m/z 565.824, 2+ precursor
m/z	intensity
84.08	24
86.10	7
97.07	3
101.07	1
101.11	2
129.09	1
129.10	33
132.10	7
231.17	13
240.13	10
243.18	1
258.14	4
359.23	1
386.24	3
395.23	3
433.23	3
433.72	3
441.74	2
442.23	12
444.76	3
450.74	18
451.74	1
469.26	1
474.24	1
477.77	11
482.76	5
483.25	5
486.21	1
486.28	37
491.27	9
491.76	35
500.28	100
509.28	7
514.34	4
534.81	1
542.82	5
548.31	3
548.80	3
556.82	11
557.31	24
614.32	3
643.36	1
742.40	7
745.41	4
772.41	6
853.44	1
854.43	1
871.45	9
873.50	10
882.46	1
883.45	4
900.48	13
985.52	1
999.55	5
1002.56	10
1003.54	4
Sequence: KEKKEEQVI, probability 0.99
Elemental formula: C49H87N13O17
Calculated monoisotopic mass: 1129.6343 Da
Backbone bonds with an ion: 7 of 8
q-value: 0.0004
Protein: Small ribosomal subunit protein uS11 (RPS14, P62263)
Position in protein: 7-15
Protein's organism: Homo sapiens
Order taken from the database: none
What each peak is:
84.08: immonium K-NH3
86.10: immonium L/I
101.07: immonium Q
101.11: a1
132.10: y1
231.17: y2
240.13: b2-H2O
258.14: b2
359.23: y3
386.24: b3
441.74: b7-H2O 2+
442.23: b7-NH3 2+
450.74: b7 2+
491.27: b8-H2O 2+
491.76: b8-NH3 2+
500.28: b8 2+
514.34: b4
556.82: p-H2O 2+
557.31: p-NH3 2+
745.41: y6
772.41: b6
873.50: y7
882.46: b7-H2O
883.45: b7-NH3
900.48: b7
985.52: y8-NH3
999.55: b8
1002.56: y8

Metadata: This sample is of Homo sapiens origin. Recorded for this sample: strain: HMy2.C1R transfected with HLA-B*40:02; material: B lymphoblastoid cells; extract: HLA class I-bound peptides (W6/32 immunoaffinity, acid elution). The samples were not digested with a protease. MS2 spectra: HCD, acquired on Q Exactive.